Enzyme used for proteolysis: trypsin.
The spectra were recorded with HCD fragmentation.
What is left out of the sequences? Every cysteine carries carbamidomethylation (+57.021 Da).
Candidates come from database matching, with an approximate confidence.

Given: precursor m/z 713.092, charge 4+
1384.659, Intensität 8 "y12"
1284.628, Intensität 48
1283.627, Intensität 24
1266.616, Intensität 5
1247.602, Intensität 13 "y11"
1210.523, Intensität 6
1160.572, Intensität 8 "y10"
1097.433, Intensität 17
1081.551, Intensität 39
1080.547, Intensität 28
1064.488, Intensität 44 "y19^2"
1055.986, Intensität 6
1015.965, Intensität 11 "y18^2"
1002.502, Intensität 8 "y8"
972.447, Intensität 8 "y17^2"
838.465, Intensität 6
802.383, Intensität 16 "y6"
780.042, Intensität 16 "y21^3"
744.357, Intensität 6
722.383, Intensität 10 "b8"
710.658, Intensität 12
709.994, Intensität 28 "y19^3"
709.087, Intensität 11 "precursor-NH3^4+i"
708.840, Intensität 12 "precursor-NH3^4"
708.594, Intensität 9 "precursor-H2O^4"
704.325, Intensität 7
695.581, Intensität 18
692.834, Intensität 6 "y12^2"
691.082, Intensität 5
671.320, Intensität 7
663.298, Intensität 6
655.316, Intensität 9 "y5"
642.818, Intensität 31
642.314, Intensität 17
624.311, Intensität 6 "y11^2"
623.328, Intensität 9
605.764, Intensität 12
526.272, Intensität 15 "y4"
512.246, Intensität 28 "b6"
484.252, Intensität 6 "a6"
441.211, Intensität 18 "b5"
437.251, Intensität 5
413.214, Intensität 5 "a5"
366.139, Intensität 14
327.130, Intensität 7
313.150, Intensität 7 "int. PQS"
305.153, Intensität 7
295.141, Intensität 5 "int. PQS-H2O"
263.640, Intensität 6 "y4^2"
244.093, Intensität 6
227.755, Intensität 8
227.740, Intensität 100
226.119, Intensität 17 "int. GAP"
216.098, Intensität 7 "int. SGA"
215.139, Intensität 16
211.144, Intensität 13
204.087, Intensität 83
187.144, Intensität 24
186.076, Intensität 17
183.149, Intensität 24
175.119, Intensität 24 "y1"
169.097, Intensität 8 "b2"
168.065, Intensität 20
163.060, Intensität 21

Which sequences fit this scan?
APQSGAPLPSSTNEQHSSASIFEHVDR
Probability correct: 99%
Other candidates: -

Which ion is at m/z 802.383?
The peak at m/z 802.383 is y6: the last 6 residues (FEHVDR), charge 1+.

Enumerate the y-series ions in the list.
y1, y4, y5, y6, y8, y10, y11, y12, y17, y18, y19 and y21.

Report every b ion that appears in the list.
b2, b5, b6 and b8.